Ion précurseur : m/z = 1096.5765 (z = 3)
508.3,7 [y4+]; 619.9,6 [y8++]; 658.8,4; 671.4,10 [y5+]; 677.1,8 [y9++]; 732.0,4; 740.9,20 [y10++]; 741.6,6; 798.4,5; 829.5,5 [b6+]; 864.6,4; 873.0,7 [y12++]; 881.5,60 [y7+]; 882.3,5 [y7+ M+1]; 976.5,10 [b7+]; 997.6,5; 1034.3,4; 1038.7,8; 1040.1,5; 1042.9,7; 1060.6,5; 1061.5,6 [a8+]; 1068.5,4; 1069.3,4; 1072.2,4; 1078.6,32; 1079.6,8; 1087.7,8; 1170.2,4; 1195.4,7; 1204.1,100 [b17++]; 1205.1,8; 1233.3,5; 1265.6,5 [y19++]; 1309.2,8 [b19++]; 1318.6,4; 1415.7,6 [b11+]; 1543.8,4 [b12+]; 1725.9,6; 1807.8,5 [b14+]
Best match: (+229.16)-GDLENAFLNLVQC(+47.98)IQNK(+229.16)PLYFADR (strong, 85%)
Mods: a TMT 6/10/11-plex tag on the N-terminus, trioxidation on C13 and a TMT 6/10/11-plex tag on K17
Elemental formula: C141[13C]8H233N35[15N]2O44S
Theoretical neutral mass: 3286.7062 Da
Precursor mass error: +0.4 ppm
Share of listed intensity explained: 64%
Bonds covered: 11 of 23
Source protein: Annexin A2 (Anxa2, P07356)
Position in protein: 250-273
Protein's organism: Mus musculus
Neutral mass: 3286.708 Da
Order not shown by the fragments: G1-N5, L8-V11, C13-I14, P18-L19, F21-R24

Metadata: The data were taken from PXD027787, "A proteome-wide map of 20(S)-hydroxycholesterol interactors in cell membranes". The sample was taken from Mus musculus. Biotinylated probe pulldowns from NIH3T3 cell lysates; on-bead reduction, alkylation and trypsin digestion; C18 stage-tip desalting; TMT6/TMT10 labelling or label-free; Orbitrap Eclipse with real-time search and Q Exactive HF. Recorded for this sample: strain: NIH3T3; material: cell lysate; extract: biotinylated 20(S)-hydroxycholesterol probe pulldown; method: TMT6plex labelling, real-time search. Digestion protease: trypsin. The technique used to fragment the peptides was CID. Low-resolution MS/MS; allow 0.5 m/z on fragment masses.